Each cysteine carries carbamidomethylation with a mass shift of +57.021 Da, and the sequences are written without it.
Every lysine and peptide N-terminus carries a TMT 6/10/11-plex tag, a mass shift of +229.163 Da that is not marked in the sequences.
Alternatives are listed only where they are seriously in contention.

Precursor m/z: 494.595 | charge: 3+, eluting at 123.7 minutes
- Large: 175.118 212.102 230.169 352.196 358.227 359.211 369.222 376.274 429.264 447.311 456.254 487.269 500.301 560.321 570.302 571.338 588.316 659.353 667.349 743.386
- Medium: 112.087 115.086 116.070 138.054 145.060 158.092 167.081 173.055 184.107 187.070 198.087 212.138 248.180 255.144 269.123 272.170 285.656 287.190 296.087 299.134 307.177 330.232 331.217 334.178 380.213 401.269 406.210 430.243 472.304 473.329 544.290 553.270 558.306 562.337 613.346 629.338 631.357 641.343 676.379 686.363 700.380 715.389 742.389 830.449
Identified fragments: 376.274: y1 +K, 447.311: y2 +A, 562.337: y3 +D, 676.379: y4 +N, 359.211: b1 +E, 487.269: b3 +AG, 588.316: b4 +T, 659.353: b5 +A, 830.449: y6-CH4SO, 570.302: b4-H2O, 641.343: b5-H2O, 742.389: b6-CH4SO, 331.217: a1, 560.321: a4, 631.357: a5, 230.169: tag ion
Best hit: EAGTAM[+15.9949]NDAK - 0.99
Mods: oxidation on M6
Elemental formula: C55[13C]8H106N14[15N]2O22S
Monoisotopic mass: 1480.7597 Da
Explained intensity: 41%
Cleavages seen: 8 of 9
Neutral mass: 1480.763 Da

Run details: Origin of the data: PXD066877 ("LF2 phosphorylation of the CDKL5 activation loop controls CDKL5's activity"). Species sampled: Chlamydomonas reinhardtii. The study asks how the kinase CDKL5 (LF5) is activated by LF2 and how its loss changes cilia in Chlamydomonas. Purified flagella from wild type and lf5 mutant cells, along with CDKL5 mutant and rescued strains, were compared by TMT-labelled proteomics and phosphoproteomics. Each run holds a TMT mix of several strains. The protease used was trypsin. MS/MS fragmentation: HCD.